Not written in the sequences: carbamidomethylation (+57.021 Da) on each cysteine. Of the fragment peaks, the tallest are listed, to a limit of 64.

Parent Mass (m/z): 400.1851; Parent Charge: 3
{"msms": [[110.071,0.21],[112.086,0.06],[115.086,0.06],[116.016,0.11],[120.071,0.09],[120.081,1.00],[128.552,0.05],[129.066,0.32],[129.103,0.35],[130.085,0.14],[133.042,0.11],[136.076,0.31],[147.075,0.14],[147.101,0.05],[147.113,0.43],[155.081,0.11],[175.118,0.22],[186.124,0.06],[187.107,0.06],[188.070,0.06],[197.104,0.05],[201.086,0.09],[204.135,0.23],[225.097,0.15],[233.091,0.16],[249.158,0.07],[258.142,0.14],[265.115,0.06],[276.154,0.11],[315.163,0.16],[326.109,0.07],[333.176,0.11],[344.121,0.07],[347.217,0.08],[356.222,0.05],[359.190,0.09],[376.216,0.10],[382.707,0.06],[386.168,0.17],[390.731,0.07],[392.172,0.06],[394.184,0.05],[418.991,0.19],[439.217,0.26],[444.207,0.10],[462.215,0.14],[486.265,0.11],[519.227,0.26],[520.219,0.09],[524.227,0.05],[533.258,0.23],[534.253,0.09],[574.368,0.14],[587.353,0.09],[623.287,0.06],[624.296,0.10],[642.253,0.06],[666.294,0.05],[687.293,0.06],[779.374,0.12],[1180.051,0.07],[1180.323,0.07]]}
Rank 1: KETCFAEEGK, probability 0.99
Modifications: only the fixed ones; Theoretical neutral mass: 1197.5336 Da; Matched intensity: 44%; Observed mass: 1197.533 Da; Termini: one end was not made by the enzyme
Marked peaks: 120.081: imm(F), 129.103: y(1)-H2O, 130.085: y(1)-NH3, 133.042: imm(C(cam)), 147.113: y(1), 186.124: y(2)-H2O, 187.107: y(2)-NH3, 204.135: y(2), 258.142: b(2), 315.163: y(3)-H2O, 333.176: y(3), 359.190: b(3), 394.184: prec-H2O+++, 444.207: y(4)-H2O, 462.215: y(4), 519.227: b(4), 533.258: y(5), 666.294: b(5)

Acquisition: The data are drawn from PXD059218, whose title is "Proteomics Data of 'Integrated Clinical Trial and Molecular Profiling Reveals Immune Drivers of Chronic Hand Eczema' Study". Origin (species): Homo sapiens. Conditions of this sample: material: skin. enzyme=trypsin. Acquisition: HCD on Orbitrap Exploris 480.